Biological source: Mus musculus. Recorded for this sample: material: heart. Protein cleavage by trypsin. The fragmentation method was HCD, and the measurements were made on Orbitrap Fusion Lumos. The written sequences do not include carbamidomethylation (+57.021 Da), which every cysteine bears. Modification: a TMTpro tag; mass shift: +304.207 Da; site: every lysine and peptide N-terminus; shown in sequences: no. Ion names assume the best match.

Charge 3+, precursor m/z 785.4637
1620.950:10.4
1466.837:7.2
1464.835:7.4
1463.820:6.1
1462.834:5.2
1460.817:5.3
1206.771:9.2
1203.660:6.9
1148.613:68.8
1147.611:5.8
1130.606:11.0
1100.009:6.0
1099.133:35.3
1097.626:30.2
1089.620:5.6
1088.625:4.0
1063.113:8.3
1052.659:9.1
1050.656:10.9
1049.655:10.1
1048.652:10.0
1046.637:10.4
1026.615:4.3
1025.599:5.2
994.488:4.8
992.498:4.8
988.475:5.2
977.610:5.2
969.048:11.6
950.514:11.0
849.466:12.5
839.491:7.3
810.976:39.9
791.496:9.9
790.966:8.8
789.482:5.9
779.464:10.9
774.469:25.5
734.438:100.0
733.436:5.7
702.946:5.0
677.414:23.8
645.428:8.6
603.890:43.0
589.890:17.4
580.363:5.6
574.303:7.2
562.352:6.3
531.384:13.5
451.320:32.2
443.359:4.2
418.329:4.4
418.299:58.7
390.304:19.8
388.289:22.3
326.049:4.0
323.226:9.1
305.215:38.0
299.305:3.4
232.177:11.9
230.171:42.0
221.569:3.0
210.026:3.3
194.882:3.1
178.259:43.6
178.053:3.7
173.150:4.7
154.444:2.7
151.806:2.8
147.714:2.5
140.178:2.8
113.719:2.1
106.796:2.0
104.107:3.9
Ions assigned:
* 451.320 = y1
* 580.363 = y2
* 677.414 = y3
* 734.438 = y4
* 849.466 = y5
* 950.514 = y6
* 1148.613 = y8
* 790.966 = y9(2+)
* 969.048 = y12(2+)
* 418.299 = b1
* 531.384 = b2
* 645.428 = b3
* 774.469 = b4
* 1206.771 = b5
* 603.890 = b5(2+)
* 702.946 = b7(2+)
* 1620.950 = b9
* 810.976 = b9(2+)
* 839.491 = b10(2+)
* 562.352 = y2-H2O
* 1130.606 = y8-H2O
* 390.304 = a1
* 779.464 = parent-H2O(3+)
* 789.482 = int. LNEK
* 305.215 = tag ion
Matches:
#1 ILNEKPTTDGPEK, probability 99%
Modifications: only the fixed ones | Calculated mass: 2353.3675 Da | Error: +0.8 ppm | Matched intensity: 57% | Bond coverage: 11 of 12 | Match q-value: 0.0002 | From protein: STE20-like serine/threonine-protein kinase (Slk, O54988) | Residues: 380-392 | Measured neutral mass: 2353.369 Da